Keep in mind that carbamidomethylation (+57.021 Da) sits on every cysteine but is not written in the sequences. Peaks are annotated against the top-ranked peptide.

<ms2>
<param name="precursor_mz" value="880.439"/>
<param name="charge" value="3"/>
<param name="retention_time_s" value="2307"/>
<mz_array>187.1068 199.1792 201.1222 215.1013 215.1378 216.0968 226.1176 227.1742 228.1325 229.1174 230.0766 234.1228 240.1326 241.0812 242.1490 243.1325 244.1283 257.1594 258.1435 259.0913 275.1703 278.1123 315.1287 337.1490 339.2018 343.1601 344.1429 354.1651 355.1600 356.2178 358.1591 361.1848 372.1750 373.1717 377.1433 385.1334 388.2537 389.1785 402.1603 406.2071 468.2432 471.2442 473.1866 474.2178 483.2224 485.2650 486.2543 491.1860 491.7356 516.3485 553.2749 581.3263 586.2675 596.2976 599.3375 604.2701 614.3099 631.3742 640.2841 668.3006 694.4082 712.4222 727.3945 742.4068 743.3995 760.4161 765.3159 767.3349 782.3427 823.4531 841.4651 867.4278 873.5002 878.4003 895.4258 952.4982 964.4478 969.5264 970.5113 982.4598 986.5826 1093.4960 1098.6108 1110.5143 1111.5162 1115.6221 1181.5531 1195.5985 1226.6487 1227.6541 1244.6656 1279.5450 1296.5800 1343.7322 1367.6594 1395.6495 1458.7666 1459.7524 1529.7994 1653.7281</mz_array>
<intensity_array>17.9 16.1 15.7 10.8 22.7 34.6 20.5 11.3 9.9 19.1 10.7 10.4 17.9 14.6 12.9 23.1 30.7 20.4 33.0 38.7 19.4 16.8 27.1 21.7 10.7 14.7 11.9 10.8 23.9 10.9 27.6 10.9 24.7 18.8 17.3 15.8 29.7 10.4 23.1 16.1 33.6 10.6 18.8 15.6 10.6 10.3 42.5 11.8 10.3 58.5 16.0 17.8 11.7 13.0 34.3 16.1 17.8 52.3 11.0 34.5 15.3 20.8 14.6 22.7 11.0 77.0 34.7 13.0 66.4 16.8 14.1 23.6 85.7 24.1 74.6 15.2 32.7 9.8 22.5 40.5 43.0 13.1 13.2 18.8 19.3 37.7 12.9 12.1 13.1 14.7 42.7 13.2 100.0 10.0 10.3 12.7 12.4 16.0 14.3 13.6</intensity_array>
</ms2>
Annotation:
mz,ion
275.1703,y2+
388.2537,y3+
516.3485,y4+
631.3742,y5+
760.4161,y6+
873.5002,y7+
986.5826,y8+
1115.6221,y9+
1244.6656,y10+
1343.7322,y11+
1458.7666,y12+
1529.7994,y13+
406.2071,b3+
553.2749,b4+
668.3006,b5+
782.3427,b6+
895.4258,b7+
982.4598,b8+
491.7356,b8++
1110.5143,b9+
1181.5531,b10+
1296.5800,b11+
1395.6495,b12+
1653.7281,b14+
257.1594,y2-H2O+
258.1435,y2-NH3+
742.4068,y6-H2O+
1226.6487,y10-H2O+
389.1785,b3-NH3+
765.3159,b6-NH3+
878.4003,b7-NH3+
964.4478,b8-H2O+
483.2224,b8-NH3++
1093.4960,b9-NH3+
1279.5450,b11-NH3+
640.2841,b11-NH3++
867.4278,a7+
1367.6594,a12+
187.1068,internal DV-CO
199.1792,internal LI-CO
201.1222,internal LS
215.1013,internal DV
215.1378,internal EL-CO
216.0968,internal SQ
227.1742,internal LI
228.1325,internal NL
229.1174,internal VE
230.0766,internal DN
241.0812,internal EE-H2O
242.1490,internal LQ
243.1325,internal EL
244.1283,internal DK
259.0913,internal EE
278.1123,internal YN
315.1287,internal QAD
343.1601,internal DNL
344.1429,internal DVE
354.1651,internal EEL-H2O
355.1600,internal EDK-H2O
356.2178,internal ELI
358.1591,internal VEE
372.1750,internal EEL
373.1717,internal EDK
377.1433,internal NFD
402.1603,internal SQAD
471.2442,internal VEEL
473.1866,internal DVEE
486.2543,internal IEDK
491.1860,internal NFDN
1111.5162,b9+ 13C
1227.6541,y10-H2O+ 13C
Possible identities: {"KYNFDNLSQADVEELIEDKLQK": 0.99}
Mods: none
Theoretical neutral mass: 2638.3126 Da
Matched intensity: 79%
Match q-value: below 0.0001
Source protein: DNA topoisomerase 1 (topA, A5FIU3)
Location: 734-755
Taxon: Flavobacterium johnsoniae
Precursor neutral mass: 2638.295 Da
Stretches of unproven order: K1-N3, Q21-K22

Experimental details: This sample is of Flavobacterium johnsoniae UW101 origin. Conditions of this sample: strain: UW101; material: soluble fraction; extract: SDS-PAGE gel bands, trypsin digest. Digestion of the proteins employed trypsin. The experiment used Orbitrap Fusion Lumos as its mass spectrometer.